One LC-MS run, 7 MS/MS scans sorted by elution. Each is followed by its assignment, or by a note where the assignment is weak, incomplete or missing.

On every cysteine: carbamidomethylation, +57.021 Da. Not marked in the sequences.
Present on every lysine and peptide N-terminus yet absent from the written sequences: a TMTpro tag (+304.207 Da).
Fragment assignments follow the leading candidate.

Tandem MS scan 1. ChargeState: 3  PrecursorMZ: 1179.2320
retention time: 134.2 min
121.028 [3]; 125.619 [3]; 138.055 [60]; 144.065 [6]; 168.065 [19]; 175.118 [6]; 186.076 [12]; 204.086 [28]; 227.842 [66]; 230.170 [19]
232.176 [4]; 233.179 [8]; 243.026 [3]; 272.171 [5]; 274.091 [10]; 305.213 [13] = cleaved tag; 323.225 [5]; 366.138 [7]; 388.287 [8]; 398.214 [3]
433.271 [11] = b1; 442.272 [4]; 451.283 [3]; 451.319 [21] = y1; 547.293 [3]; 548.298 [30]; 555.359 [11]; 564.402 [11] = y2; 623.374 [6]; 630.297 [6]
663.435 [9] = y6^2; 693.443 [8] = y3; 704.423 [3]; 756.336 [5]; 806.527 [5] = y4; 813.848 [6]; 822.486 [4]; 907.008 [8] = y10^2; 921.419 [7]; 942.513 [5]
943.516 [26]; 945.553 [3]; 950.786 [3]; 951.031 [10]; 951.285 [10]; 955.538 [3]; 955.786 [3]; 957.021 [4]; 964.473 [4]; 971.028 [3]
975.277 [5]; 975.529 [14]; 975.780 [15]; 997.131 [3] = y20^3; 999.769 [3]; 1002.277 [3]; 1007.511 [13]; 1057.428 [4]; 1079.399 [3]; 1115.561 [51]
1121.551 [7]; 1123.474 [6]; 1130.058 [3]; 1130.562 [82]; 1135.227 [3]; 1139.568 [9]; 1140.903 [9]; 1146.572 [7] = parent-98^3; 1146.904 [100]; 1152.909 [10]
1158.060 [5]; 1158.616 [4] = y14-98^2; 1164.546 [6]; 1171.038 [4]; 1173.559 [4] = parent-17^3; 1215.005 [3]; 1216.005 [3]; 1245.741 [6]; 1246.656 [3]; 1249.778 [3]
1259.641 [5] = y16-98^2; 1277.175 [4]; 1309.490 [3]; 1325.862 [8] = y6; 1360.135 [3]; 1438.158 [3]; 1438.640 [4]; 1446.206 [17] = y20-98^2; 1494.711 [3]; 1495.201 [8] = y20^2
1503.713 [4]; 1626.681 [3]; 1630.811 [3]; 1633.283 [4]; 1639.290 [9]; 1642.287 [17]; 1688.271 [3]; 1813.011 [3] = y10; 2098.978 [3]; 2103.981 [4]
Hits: {"QNGSNDSDRYS[Phospho]DNEEDSKIELK": "60%", "QNGSNDS[Phospho]DRYSDNEEDSKIELK": "25%", "another sequence or form": "15%"}
Too few site-determining ions to place the modification firmly.
Species: Homo sapiens

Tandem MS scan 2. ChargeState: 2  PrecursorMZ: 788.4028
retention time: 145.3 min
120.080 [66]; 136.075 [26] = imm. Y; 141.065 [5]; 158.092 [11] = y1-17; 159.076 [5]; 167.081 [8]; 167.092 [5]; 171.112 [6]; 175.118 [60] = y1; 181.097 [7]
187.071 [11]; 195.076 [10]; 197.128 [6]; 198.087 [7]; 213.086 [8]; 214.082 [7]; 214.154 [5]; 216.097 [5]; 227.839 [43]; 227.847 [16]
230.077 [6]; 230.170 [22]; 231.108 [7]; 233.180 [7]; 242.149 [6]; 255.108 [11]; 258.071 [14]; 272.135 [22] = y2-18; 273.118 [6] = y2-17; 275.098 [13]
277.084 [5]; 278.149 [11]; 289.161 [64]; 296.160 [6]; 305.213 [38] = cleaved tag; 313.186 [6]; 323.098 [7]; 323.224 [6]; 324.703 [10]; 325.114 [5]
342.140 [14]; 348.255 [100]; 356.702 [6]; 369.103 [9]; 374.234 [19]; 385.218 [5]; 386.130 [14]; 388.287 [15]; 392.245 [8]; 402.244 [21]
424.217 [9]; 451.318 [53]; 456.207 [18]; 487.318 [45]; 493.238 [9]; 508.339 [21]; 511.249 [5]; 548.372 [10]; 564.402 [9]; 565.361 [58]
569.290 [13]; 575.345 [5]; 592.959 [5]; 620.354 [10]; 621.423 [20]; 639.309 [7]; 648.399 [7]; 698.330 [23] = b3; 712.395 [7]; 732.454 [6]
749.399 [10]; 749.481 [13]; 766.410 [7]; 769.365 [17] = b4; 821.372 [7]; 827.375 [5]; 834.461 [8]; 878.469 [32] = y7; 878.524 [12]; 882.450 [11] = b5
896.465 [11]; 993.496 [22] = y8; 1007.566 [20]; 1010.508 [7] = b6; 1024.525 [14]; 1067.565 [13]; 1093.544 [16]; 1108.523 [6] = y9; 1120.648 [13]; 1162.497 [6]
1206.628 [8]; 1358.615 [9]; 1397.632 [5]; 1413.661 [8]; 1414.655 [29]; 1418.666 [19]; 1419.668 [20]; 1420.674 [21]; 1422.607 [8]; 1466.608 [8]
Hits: {"YDDAIQLYDR": "99%"}
Modifications: only the fixed ones | Molecular formula: C64[13C]7H107N15[15N]2O23 | Intensity explained: 18% | Species: Homo sapiens | Order not fixed by the main ion series: L7-D9

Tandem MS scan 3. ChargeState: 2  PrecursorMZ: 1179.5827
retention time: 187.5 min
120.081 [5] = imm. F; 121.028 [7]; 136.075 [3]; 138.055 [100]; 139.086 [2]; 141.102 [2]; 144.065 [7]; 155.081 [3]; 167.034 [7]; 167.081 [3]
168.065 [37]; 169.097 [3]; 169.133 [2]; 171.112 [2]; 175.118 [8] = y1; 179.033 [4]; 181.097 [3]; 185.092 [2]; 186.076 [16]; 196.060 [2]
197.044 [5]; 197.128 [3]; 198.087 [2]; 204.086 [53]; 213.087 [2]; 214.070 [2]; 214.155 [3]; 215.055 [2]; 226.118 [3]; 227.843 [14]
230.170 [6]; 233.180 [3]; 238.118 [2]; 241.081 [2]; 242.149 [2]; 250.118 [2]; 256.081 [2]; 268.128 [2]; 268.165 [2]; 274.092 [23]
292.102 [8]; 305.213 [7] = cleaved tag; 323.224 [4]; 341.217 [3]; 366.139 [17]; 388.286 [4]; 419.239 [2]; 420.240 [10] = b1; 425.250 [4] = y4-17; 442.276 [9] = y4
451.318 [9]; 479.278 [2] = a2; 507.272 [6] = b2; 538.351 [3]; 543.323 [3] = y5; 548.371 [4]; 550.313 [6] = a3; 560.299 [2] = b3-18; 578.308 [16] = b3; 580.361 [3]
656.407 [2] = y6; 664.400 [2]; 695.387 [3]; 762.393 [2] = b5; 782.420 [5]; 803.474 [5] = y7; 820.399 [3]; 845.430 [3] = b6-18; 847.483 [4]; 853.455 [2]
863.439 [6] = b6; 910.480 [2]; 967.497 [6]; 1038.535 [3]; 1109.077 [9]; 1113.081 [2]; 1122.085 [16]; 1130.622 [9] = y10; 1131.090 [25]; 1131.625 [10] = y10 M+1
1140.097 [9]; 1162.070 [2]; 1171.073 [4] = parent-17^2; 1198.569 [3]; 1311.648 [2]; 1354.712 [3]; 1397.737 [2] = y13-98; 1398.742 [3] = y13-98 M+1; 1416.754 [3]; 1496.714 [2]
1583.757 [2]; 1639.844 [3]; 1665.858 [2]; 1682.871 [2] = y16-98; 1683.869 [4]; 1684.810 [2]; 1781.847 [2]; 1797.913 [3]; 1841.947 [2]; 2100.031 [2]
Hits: {"DSAPSTPTS[Phospho]PTEFLTPGLR": "85%", "DSAPSTPT[Phospho]SPTEFLTPGLR": "10%"}
Too few site-determining ions to place the modification firmly.
Modifications: phosphorylation on S9 | Molecular formula: C94[13C]7H162N23[15N]2O37P | Intensity explained: 19% | Species: Homo sapiens | Order not fixed by the main ion series: P4-S5, P7-S9, P10-E12, P16-L18

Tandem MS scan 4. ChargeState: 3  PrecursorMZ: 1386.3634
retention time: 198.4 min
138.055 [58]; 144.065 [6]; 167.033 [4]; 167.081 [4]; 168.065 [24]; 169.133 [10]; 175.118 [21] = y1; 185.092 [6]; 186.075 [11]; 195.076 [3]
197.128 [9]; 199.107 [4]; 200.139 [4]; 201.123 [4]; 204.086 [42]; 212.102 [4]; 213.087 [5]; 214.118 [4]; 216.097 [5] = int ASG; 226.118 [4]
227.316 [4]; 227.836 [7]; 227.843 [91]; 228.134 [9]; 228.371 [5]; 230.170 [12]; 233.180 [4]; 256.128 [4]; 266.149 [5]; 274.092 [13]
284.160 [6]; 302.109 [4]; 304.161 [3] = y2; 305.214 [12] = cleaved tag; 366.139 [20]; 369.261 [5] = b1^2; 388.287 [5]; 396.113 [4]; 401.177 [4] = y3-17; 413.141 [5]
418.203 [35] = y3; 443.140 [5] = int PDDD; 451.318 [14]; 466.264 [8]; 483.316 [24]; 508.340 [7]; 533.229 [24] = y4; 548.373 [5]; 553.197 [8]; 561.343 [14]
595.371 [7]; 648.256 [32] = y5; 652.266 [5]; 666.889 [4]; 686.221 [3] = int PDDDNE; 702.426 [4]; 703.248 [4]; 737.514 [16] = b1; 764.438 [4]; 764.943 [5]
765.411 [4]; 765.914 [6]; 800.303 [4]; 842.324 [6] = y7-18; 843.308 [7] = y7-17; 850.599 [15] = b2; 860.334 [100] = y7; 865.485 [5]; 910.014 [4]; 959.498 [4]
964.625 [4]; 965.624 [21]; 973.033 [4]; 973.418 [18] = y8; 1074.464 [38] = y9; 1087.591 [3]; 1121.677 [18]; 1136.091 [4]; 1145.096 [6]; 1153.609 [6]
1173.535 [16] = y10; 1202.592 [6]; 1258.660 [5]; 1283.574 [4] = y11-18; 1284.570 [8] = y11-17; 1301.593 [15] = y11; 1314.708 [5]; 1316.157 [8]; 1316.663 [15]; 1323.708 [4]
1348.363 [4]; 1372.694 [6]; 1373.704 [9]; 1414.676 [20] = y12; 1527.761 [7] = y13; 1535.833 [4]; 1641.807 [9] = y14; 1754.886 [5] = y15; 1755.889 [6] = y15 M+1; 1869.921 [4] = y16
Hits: {"KINSS[Phospho]PNVNTTASGVEDLNIIQVTIPDDDNER": "35%", "KINSSPNVNTTAS[Phospho]GVEDLNIIQVTIPDDDNER": "25%", "KINSSPNVNT[Phospho]TASGVEDLNIIQVTIPDDDNER": "15%", "KINSSPNVNTT[Phospho]ASGVEDLNIIQVTIPDDDNER": "15%"}
Too few site-determining ions to place the modification firmly.
Species: Homo sapiens

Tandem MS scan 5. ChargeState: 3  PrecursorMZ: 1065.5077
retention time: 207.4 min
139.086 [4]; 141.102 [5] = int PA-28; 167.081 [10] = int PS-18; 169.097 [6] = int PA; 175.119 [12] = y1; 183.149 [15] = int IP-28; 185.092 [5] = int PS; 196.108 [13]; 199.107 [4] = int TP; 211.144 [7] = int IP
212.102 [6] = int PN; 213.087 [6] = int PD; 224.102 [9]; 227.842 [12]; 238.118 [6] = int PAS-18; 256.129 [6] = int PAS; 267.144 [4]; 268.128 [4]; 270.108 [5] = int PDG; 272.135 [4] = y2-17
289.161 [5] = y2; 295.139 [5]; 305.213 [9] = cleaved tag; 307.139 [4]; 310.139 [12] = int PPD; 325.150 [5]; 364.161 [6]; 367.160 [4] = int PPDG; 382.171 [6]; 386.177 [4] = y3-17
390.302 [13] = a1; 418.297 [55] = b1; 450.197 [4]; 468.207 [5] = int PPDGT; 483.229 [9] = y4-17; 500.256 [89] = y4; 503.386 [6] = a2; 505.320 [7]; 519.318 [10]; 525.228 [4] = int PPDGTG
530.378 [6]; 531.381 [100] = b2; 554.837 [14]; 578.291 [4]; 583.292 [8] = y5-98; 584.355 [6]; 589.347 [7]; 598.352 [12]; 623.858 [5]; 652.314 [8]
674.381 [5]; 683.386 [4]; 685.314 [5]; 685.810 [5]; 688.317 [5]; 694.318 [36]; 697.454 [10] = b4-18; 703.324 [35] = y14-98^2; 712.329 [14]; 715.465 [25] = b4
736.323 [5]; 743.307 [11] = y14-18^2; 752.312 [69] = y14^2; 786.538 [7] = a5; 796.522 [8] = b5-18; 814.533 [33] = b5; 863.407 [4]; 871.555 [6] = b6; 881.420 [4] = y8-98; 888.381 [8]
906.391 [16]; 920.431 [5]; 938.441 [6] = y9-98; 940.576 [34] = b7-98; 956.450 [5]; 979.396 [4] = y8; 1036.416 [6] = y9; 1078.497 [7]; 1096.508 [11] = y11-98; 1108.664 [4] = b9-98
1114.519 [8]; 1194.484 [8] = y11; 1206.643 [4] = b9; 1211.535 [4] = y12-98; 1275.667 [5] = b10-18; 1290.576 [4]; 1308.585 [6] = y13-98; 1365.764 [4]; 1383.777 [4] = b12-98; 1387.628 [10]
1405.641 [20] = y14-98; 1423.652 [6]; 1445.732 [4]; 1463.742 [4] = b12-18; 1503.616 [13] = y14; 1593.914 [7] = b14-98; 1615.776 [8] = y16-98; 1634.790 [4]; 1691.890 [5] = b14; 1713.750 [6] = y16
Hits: {"LIPSVGS[Phospho]PASSTPLPPDGTGPNST[Phospho]PNNR": "95%"}
Modifications: phosphorylation on S7 and phosphorylation on T24 | Molecular formula: C124[13C]7H215N35[15N]2O51P2 | Intensity explained: 71% | Species: Homo sapiens | Order not fixed by the main ion series: P3-S4, S7-A9, S10-T12, P13-L14, P15-D17, G18-T19, P21-T24, P25-N26

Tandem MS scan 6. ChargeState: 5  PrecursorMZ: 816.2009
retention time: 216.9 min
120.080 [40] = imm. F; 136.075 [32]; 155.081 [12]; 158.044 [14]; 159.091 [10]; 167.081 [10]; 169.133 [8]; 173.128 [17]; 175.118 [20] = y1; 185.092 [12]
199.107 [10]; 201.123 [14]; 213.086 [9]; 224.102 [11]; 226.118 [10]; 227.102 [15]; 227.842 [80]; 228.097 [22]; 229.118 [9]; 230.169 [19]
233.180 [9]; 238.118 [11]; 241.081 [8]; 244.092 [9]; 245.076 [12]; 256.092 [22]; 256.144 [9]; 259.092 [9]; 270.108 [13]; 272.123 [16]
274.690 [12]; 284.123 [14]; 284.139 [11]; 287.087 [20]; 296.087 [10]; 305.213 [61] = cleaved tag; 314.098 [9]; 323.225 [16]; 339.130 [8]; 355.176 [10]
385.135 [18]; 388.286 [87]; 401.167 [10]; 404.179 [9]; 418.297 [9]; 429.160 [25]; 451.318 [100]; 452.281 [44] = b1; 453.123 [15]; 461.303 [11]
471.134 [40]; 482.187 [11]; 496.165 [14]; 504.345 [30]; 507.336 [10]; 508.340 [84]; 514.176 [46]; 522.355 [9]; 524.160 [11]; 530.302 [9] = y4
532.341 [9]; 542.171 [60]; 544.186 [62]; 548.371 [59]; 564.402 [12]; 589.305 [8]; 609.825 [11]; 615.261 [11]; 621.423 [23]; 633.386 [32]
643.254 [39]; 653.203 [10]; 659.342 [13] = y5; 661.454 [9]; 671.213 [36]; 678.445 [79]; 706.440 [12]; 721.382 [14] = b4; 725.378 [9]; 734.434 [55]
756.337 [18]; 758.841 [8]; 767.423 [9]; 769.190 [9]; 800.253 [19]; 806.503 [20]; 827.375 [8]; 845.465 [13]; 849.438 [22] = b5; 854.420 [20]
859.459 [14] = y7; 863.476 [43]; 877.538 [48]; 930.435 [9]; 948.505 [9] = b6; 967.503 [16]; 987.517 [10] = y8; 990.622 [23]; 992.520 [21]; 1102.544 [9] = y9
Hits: {"FPGDQVVNGAGPELSTGPSPGS[Phospho]PTLDIDQSIEQLNR": "35%", "FPGDQVVNGAGPELSTGPS[Phospho]PGSPTLDIDQSIEQLNR": "35%", "FPGDQVVNGAGPELS[Phospho]TGPSPGSPTLDIDQSIEQLNR": "10%", "FPGDQVVNGAGPELSTGPSPGSPT[Phospho]LDIDQSIEQLNR": "5%", "another sequence or form": "15%"}
Too few site-determining ions to place the modification firmly.
Species: Homo sapiens

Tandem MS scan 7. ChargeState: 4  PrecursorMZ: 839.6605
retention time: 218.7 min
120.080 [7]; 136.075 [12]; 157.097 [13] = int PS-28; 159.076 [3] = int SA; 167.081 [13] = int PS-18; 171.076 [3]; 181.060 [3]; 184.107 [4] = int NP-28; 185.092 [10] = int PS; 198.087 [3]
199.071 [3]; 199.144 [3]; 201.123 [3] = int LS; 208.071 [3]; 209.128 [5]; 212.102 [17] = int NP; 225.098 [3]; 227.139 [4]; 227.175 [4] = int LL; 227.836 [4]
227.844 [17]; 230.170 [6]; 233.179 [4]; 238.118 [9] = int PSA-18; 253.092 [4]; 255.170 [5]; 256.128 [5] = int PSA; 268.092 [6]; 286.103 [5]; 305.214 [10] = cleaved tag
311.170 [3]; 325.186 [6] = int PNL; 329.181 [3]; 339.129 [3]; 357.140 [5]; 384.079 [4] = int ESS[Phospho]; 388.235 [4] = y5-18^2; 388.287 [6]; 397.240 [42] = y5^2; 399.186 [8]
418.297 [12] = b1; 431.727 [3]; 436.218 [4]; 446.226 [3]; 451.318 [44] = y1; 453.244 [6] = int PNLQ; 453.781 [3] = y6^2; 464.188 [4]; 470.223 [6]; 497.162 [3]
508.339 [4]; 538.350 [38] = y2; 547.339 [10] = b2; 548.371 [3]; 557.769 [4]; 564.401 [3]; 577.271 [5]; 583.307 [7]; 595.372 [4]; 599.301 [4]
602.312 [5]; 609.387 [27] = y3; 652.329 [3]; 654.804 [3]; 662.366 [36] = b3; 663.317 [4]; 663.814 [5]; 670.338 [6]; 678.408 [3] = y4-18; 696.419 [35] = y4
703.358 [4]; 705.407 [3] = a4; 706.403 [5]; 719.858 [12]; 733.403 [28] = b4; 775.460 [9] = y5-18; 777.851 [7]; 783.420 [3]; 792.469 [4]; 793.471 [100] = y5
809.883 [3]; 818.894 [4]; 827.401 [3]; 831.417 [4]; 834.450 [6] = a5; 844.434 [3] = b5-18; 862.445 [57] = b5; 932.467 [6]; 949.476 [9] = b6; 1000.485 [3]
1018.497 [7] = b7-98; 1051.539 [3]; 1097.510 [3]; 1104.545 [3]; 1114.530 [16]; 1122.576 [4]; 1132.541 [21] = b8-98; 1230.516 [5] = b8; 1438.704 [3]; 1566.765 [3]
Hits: {"LEDAESS[Phospho]NPNLQS[Phospho]LLSTDALPSASK": "40%", "LEDAESS[Phospho]NPNLQSLLS[Phospho]TDALPSASK": "40%", "LEDAESS[Phospho]NPNLQSLLST[Phospho]DALPSASK": "15%"}
Too few site-determining ions to place the modification firmly.
Species: Homo sapiens

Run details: The specimen is from Homo sapiens. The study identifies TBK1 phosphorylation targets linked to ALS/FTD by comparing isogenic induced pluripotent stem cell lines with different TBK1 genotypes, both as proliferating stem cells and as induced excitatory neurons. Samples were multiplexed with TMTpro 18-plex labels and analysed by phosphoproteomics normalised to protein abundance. Proteolysis: trypsin. Fragment ions were generated by HCD.